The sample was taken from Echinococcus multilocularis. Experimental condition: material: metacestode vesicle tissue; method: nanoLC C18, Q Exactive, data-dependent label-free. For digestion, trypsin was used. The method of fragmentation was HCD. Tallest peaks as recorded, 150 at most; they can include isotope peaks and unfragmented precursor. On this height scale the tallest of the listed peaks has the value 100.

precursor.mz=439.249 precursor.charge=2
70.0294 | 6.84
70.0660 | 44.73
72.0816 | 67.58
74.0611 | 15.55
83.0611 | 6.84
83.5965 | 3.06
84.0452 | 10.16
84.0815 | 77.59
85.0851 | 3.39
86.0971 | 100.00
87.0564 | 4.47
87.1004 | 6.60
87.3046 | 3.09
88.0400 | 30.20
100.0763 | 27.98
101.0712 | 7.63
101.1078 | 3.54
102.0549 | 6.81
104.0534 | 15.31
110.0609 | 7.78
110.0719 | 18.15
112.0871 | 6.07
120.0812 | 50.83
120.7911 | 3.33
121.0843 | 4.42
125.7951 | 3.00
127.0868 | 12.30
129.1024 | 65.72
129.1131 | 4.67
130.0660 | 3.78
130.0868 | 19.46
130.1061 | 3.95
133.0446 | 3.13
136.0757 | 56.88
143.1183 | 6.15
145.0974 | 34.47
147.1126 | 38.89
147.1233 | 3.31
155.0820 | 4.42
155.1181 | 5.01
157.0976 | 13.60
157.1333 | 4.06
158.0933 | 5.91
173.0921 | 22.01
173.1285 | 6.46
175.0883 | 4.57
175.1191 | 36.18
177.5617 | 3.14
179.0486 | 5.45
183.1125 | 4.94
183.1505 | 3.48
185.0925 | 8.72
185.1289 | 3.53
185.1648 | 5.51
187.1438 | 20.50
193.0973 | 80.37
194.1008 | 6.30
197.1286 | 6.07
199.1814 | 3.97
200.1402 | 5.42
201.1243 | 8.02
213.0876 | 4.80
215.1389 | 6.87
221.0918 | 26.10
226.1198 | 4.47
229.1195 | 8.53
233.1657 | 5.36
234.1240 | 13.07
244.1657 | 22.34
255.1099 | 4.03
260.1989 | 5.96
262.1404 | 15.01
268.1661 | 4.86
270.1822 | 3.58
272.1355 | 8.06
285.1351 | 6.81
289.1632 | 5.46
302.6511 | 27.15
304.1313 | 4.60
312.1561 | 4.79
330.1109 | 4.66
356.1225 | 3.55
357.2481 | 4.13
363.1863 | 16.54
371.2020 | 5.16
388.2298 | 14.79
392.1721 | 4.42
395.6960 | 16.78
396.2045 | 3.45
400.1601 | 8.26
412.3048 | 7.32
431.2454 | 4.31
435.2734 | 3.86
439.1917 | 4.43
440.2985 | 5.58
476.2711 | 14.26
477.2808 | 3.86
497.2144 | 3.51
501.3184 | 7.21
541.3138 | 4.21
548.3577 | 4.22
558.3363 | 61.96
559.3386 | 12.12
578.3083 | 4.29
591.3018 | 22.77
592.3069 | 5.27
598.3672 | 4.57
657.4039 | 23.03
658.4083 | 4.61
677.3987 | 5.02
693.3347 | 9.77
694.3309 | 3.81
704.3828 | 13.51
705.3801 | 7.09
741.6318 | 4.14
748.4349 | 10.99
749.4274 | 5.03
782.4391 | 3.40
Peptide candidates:
1. GYVGIVNR, probability 0.99
Modified residues: none
Formula: C39H64N12O11
Calculated monoisotopic mass: 876.4818 Da
Organism: Echinococcus multilocularis
Residues the ladder does not order: G1-Y2
Fragment ions:
- y1, 175.1191
- y2, 289.1632
- y3, 388.2298
- y4, 501.3184
- y5, 558.3363
- y6, 657.4039
- b2, 221.0918
- y1-NH3, 158.0933
- y2-NH3, 272.1355
- y3-NH3, 371.2020
- y5-NH3, 541.3138
- a2, 193.0973
- int VGI, 270.1822
- V immonium, 72.0816
- L/I immonium, 86.0971
- N immonium, 87.0564
- R-NH3 immonium, 112.0871
- R immonium, 129.1131
- Y immonium, 136.0757
- L/I immonium M+1, 87.1004
- a2 M+1, 194.1008
- y5 M+1, 559.3386
- y6 M+1, 658.4083
Apparently also in the isolation window: ATLDLTDK, charge 2, m/z 438.74; its peaks: y1 147.1126, b2 173.0921, y2 262.1404, y3 363.1863, y4 476.2711, y5 591.3018, y6 704.3828